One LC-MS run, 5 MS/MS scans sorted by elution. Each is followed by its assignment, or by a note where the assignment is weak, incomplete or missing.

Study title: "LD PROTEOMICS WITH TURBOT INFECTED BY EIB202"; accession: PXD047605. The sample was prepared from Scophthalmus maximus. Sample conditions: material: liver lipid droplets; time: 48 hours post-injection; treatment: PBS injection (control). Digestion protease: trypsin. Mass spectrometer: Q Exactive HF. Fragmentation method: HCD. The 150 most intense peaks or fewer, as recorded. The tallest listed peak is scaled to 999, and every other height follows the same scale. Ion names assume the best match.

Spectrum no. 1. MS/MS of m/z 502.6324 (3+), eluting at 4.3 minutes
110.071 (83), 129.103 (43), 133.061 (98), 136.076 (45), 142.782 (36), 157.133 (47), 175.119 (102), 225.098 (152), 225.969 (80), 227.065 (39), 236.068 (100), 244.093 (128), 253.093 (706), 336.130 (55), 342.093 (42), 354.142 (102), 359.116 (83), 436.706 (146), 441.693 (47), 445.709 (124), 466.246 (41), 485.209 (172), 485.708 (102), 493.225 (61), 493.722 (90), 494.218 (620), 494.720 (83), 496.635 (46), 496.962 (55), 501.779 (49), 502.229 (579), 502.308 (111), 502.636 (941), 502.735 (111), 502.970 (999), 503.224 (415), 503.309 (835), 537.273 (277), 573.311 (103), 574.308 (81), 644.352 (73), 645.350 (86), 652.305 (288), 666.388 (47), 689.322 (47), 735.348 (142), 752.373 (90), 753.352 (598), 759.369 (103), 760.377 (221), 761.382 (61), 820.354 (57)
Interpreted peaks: none
Proposed peptide: no reliable match

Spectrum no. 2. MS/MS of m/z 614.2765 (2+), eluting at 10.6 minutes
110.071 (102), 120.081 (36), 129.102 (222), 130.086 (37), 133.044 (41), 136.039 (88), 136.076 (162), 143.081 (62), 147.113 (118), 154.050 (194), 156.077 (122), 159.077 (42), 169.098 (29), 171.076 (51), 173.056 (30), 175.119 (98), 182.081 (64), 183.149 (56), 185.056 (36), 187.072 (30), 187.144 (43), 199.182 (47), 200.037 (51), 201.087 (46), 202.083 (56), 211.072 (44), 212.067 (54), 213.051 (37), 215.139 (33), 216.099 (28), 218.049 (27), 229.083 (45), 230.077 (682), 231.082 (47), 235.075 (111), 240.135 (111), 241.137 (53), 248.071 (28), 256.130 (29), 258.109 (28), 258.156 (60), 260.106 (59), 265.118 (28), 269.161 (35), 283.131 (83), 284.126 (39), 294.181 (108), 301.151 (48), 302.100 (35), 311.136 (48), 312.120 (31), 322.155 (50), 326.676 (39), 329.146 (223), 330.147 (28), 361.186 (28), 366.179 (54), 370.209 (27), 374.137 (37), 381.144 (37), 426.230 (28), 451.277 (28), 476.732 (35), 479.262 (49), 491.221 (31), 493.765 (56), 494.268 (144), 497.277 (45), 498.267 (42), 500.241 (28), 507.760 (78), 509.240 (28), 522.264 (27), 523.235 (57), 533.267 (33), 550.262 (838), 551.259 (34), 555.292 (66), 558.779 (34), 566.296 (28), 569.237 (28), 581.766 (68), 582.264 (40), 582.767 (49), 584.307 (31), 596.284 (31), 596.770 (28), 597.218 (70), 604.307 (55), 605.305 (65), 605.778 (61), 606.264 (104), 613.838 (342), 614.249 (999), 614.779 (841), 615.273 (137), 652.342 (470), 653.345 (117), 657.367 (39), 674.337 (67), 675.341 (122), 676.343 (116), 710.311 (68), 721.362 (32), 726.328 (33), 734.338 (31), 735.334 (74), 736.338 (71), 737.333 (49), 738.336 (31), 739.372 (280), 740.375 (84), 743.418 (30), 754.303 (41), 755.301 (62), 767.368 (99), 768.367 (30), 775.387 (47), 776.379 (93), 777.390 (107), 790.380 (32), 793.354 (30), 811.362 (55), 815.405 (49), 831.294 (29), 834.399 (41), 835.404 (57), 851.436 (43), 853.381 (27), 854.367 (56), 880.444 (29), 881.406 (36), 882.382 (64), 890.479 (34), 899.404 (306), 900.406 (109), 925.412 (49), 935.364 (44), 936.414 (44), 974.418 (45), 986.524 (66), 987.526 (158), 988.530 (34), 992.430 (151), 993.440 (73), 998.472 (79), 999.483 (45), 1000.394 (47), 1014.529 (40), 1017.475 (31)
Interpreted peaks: none
Proposed peptide: no peptide assigned

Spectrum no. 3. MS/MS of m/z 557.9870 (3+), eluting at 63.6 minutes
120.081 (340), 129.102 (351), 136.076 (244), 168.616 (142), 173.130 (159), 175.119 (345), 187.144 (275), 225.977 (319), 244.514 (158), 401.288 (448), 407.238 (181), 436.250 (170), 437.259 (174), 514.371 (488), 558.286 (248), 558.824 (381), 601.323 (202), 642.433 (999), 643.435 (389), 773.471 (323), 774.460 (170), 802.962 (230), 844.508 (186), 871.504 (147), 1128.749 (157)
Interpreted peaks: y1 +R 175.12 | y3 +LL 401.29 | y4 +I 514.37 | y5 +Q 642.43 | y6 +M 773.47 | y7 +A 844.51 | b5 601.32 | a2 187.14 | y5 isotope 643.44
Proposed peptide: TLKEELNAMQILLR
Match probability: 99%
Monoisotopic mass: 1670.9389 Da; Bond coverage: 7 of 13

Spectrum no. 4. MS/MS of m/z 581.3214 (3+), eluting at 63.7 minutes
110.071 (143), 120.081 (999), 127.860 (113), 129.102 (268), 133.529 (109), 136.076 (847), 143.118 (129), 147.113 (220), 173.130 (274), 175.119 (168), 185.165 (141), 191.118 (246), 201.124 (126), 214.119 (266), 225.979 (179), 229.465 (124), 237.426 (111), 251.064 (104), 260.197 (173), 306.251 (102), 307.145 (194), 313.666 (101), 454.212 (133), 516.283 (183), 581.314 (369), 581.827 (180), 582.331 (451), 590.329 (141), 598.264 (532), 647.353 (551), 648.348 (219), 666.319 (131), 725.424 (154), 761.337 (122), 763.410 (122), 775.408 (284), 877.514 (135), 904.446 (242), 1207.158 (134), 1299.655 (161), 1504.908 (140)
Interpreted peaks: y1 +R 175.12 | y5 590.33 | y6 +G 647.35 | y7 +Q 775.41 | y8 +E 904.45 | b2 +VN 214.12 | b7 725.42
Proposed peptide: VNIIGEVIEQGSTNLR
Match probability: 90%
Monoisotopic mass: 1740.9370 Da; Bond coverage: 7 of 15

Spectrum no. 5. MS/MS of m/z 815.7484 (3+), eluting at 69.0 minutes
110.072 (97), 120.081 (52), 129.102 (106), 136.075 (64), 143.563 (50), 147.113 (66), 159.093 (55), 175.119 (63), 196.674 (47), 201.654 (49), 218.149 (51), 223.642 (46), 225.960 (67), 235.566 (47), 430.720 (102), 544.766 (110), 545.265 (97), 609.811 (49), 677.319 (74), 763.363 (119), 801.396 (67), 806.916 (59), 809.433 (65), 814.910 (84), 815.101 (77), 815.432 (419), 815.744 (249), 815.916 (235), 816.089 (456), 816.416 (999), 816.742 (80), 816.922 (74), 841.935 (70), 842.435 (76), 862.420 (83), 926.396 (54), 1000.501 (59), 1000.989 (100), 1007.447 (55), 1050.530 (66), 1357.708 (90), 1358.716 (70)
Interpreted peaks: y1 +K 147.11 | y3^2 +WL 223.64 | y11 1357.71 | y14^2 +PPM 841.94 | b6 763.36 | b7^2 +P 430.72 | b9^2 +PM 544.77 | b15^2 862.42 | b17^2 +FE 1000.50 | y1-18 129.10 | prec^3 815.74 | imm(F) 120.08 | imm(W) 159.09 | b9^2 isotope 545.27 | y14^2 isotope 842.44 | y11 isotope 1358.72
Proposed peptide: REDSFKPPMPVLNPDFEWLK
Match probability: 75%